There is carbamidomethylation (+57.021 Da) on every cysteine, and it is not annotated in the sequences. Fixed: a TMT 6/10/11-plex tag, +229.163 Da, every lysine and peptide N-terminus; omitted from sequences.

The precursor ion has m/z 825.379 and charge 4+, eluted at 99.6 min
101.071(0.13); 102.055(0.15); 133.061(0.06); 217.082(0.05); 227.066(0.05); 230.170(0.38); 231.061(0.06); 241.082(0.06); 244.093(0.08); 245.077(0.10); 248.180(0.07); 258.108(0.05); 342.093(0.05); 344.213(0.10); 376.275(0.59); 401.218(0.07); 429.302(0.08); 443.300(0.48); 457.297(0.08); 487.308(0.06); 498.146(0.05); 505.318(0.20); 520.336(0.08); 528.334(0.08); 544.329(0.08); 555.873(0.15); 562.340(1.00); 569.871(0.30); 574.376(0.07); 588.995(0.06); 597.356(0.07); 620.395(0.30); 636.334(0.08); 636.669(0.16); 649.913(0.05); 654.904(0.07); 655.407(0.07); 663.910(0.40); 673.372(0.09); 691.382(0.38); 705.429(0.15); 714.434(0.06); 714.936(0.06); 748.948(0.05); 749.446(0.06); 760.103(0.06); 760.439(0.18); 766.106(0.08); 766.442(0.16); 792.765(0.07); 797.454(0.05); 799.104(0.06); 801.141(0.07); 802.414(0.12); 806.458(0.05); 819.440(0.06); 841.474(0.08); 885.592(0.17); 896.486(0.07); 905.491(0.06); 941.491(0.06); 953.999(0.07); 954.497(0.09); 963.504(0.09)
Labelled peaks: 376.28 -> y1 +K, 505.32 -> y2 +E, 562.34 -> y3 +G, 691.38 -> y4 +E, 819.44 -> y5 +Q, 344.21 -> b1 +N, 457.30 -> b2 +L, 528.33 -> b3 +A, 885.59 -> b4 +K, 443.30 -> b4^2+, 520.34 -> b6^2+ +PG, 569.87 -> b7^2+ +V, 620.40 -> b8^2+ +T, 487.31 -> y2-H2O, 544.33 -> y3-H2O, 673.37 -> y4-H2O, 802.41 -> y5-NH3, 401.22 -> y5-H2O^2+, 654.90 -> b9-H3PO4^2+, 705.43 -> b10-H3PO4^2+, 748.95 -> b11-H3PO4^2+, 806.46 -> b12-H3PO4^2+, 429.30 -> a2, 217.08 -> int ED-CO, 227.07 -> int ED-H2O, 231.06 -> int DD, 244.09 -> int DQ, 245.08 -> int ED, 258.11 -> int QE, 101.07 -> imm(Q), 102.06 -> imm(E), 230.17 -> intact tag, 655.41 -> b9-H3PO4^2+ isotope, 749.45 -> b11-H3PO4^2+ isotope
Ranking:
1) NLAKPGVTS[Phospho]TSDS[Phospho]EDEDDQEGEK | tentative, 50%
2) NLAKPGVTSTS[Phospho]DS[Phospho]EDEDDQEGEK | speculative, 20%
3) NLAKPGVTST[Phospho]SDS[Phospho]EDEDDQEGEK | speculative, 20%
These differ only in where the modification sits.
From protein: PC4 and SFRS1-interacting protein (Psip1, Q99JF8) | Location: 262-284 | Precursor neutral mass: 3297.487 Da

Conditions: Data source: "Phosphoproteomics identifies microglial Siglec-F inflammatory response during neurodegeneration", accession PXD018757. Species of origin: Mus musculus. Experimental condition: method: TMT labelled, phosphopeptide enrichment, LC-MS/MS. Protease for the digest: trypsin. Method used for fragmentation: HCD.